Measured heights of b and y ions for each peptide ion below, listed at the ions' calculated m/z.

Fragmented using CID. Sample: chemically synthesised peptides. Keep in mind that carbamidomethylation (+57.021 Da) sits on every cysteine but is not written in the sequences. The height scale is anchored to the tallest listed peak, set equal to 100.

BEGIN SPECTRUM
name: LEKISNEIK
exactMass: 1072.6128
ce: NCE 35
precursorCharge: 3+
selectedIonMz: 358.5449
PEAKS
243.1339;16 "b2"
260.1969;30 "y2"
295.6609;5 "y5^2"
343.1976;14 "b6^2"
352.2029;32 "y6^2"
371.2289;3 "b3"
389.2395;3 "y3"
407.7189;19 "b7^2"
416.2504;59 "y7^2"
480.7717;100 "y8^2"
503.2824;8 "y4"
590.3144;5 "y5"
703.3985;5 "y6"
END SPECTRUM

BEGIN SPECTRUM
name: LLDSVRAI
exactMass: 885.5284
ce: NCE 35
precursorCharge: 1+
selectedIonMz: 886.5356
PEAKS
342.2024;6 "b3"
359.2401;2 "y3"
429.2344;1 "b4"
458.3085;3 "y4"
528.3028;2 "b5"
545.3406;100 "y5"
660.3675;7 "y6"
684.4039;29 "b6"
755.4410;10 "b7"
773.4516;41 "y7"
END SPECTRUM

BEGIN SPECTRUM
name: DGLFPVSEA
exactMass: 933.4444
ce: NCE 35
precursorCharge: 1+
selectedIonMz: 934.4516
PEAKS
306.1296;3 "y3"
405.1980;2 "y4"
433.2082;4 "b4"
502.2508;100 "y5"
530.2609;4 "b5"
629.3293;23 "b6"
649.3192;24 "y6"
716.3614;18 "b7"
762.4033;4 "y7"
819.4247;5 "y8"
845.4039;56 "b8"
END SPECTRUM

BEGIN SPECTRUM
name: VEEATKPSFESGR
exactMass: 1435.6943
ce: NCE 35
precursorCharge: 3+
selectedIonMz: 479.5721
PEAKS
229.1183;24 "b2"
319.1725;2 "y3"
358.1609;5 "b3"
390.1878;6 "y7^2"
429.1980;2 "b4"
448.2150;2 "y4"
454.2352;4 "y8^2"
504.7591;10 "y9^2"
530.2457;1 "b5"
540.2776;30 "y10^2"
559.7719;1 "b10^2"
595.2834;12 "y5"
604.7990;100 "y11^2"
658.3406;1 "b6"
669.3203;18 "y12^2"
779.3682;3 "y7"
END SPECTRUM

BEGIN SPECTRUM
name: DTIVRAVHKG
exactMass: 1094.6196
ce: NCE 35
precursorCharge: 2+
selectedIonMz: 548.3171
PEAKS
204.1343;6 "y2"
330.1660;1 "b3"
341.1932;6 "y3"
440.2616;5 "y4"
446.7536;8 "b8^2"
490.8036;17 "y9^2"
511.2987;100 "y5"
585.3355;2 "b5"
656.3726;3 "b6"
667.3998;3 "y6"
755.4410;21 "b7"
766.4683;4 "y7"
879.5523;2 "y8"
892.4999;37 "b8"
END SPECTRUM

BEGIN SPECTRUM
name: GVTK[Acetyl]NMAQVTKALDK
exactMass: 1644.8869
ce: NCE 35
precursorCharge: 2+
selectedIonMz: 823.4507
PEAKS
258.1448;3 "b3"
262.1397;10 "y2"
372.6891;4 "b7^2"
375.2238;12 "y3"
428.2504;13 "b4"
436.7184;3 "b8^2"
446.2609;25 "y4"
451.7689;3 "y8^2"
486.2526;11 "b9^2"
487.2875;4 "y9^2"
536.7764;2 "b10^2"
542.2933;6 "b5"
552.8077;6 "y10^2"
574.3559;15 "y5"
600.8239;6 "b11^2"
609.8292;7 "y11^2"
636.3425;7 "b12^2"
673.3338;11 "b6"
675.4036;34 "y6"
692.8845;13 "b13^2"
694.8820;21 "y12^2"
744.3709;15 "b7"
745.4058;100 "y13^2"
750.3979;14 "b14^2"
774.4720;25 "y7"
794.9400;12 "y14^2"
872.4294;7 "b8"
902.5306;23 "y8"
971.4979;22 "b9"
973.5677;52 "y9"
1072.5455;13 "b10"
1104.6082;28 "y10"
1200.6405;8 "b11"
1218.6511;42 "y11"
1271.6776;15 "b12"
1384.7617;30 "b13"
1388.7566;5 "y12"
1489.8043;4 "y13"
1499.7887;32 "b14"
END SPECTRUM

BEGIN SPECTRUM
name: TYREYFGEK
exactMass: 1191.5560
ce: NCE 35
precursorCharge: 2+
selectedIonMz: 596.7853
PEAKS
240.6263;4 "y4^2"
265.1183;2 "b2"
276.1554;4 "y2"
333.1768;20 "y3"
386.6792;4 "y6^2"
421.2194;9 "b3"
464.7298;3 "y7^2"
480.2453;19 "y4"
523.7325;3 "b8^2"
546.2615;9 "y8^2"
550.2620;16 "b4"
643.3086;17 "y5"
713.3253;22 "b5"
772.3512;17 "y6"
860.3937;46 "b6"
917.4152;36 "b7"
928.4523;7 "y7"
1046.4578;100 "b8"
END SPECTRUM